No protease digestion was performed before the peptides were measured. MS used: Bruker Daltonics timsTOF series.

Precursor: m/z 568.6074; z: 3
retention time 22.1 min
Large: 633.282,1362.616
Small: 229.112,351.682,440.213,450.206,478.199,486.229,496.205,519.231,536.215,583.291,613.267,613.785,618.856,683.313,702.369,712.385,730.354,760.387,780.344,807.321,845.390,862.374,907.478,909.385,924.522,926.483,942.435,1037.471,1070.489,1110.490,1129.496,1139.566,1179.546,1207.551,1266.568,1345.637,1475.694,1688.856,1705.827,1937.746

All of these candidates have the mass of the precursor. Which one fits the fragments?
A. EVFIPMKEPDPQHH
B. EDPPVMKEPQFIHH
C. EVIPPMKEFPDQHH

C. Count of matched b and y ions: 4 for A, 2 for B and 10 for C.

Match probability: 0.99
Labelled peaks:
- b2, 229.112
- internal PDQH, 478.199
- internal PMKE, 486.229
- y8^2, 519.231
- y4, 536.215
- internal PPMKE, 583.291
- y5, 633.282
- internal PPMKEF, 730.354
- y6, 780.344
- b8-NH3, 907.478
- y7, 909.385
- b8, 924.522
- y8, 1037.471
- b11-NH3, 1266.568
- y11-NH3, 1345.637
- y11, 1362.616
- y12, 1475.694